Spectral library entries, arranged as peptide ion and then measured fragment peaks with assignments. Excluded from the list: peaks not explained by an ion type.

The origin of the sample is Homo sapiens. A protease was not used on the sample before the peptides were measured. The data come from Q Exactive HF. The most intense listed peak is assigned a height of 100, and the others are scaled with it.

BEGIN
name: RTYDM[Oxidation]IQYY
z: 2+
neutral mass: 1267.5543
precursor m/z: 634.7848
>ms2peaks
101.071 <22> [Q immonium] 136.075 <100> [Y immonium] 182.080 <24> [y(1)] 342.143 <15> [b(5)^2+] 345.143 <12> [y(2)] 536.246 <17> [b(4)]
683.279 <22> [b(5)] 768.365 <11> [a(6)] 796.360 <17> [b(6)] 860.423 <10> [b(7)-CH4SO] 924.425 <22> [b(7)]
END
Estimated confidence: confident, 99%